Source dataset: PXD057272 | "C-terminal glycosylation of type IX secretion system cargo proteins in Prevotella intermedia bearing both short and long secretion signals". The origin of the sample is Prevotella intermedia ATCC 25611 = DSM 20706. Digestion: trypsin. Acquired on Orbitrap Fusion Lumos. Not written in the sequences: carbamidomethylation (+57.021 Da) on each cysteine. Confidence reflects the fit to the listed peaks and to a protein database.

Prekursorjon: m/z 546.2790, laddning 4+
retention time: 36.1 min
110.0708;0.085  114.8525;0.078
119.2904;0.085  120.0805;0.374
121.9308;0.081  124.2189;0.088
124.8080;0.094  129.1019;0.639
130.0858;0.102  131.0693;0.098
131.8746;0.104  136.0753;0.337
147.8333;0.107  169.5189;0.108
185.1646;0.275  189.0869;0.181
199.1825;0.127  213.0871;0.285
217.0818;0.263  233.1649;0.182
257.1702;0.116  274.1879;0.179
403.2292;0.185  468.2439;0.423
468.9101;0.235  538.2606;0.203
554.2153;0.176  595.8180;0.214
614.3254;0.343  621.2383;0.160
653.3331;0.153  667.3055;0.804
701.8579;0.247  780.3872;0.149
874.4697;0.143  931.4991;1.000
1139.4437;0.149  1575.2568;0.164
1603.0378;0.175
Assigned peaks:
m/z 274.1879: y2 +VR
m/z 403.2292: y3 +E
m/z 931.4991: y8
m/z 595.8180: y10++ +MK
m/z 653.3331: y11++ +D
m/z 701.8579: y12++ +P
m/z 468.2439: y12+++
m/z 538.2606: b5
m/z 667.3055: b6 +E
m/z 780.3872: b7 +L
m/z 213.0871: int PD
m/z 110.0708: Imm-H
m/z 120.0805: Imm-F
Best candidate: LTHDAELPDMKPGQFVEVR
P(correct): 90%
Mods: none
Elemental formula: C96H152N26O30S
Monoisotopic mass: 2181.0888 Da
Measured neutral mass: 2181.087 Da